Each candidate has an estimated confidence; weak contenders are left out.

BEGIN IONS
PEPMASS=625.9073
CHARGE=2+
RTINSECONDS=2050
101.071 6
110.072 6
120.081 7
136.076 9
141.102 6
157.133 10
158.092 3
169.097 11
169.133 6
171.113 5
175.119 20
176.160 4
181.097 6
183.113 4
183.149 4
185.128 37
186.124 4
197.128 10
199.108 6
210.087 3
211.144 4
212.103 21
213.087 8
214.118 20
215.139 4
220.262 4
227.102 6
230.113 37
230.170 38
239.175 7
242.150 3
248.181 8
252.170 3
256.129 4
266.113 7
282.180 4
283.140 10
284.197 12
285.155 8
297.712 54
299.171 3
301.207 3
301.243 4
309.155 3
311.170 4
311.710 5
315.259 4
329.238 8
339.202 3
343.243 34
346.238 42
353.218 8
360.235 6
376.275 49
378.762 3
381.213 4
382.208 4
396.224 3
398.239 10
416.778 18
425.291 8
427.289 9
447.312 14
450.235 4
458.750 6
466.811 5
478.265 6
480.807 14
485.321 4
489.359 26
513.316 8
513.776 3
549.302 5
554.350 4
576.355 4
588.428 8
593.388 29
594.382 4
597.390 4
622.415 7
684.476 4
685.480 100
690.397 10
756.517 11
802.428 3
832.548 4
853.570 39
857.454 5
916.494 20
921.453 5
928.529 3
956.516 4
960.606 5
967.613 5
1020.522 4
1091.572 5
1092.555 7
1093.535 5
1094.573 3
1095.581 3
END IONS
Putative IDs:
1) LAVNPAPVLK[+229.1629] (confidence 99%)
Modifications: a TMT 6/10/11-plex tag on K10 | Formula: C56[13C]4H104N13[15N]O14 | Calculated monoisotopic mass: 1249.7961 Da | Precursor mass error: +3.2 ppm | Cleavages seen: 8 of 9 | Measured neutral mass: 1249.800 Da
Ion assignments: 157.133: a2, 185.128: b2, 230.170: cleaved tag, 283.140: internal-NPA, 284.197: b3, 285.155: internal-AVN, 311.170: internal-VNP, 376.275: y1, 378.762: y5²⁺, 381.213: b4-NH3, 382.208: internal-AVNP, 398.239: b4, 427.289: y6²⁺, 478.265: b5-NH3, 489.359: y2, 549.302: b6-NH3, 588.428: y3, 685.480: y4, 756.517: y5, 853.570: y6, 967.613: y7

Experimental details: The origin of the sample is Oceanidesulfovibrio marinus. Sample conditions: run type: fraction series; strain: CS1; material: cells. Digest: trypsin. Spectra were acquired by HCD fragmentation; the instrument was Q Exactive Plus.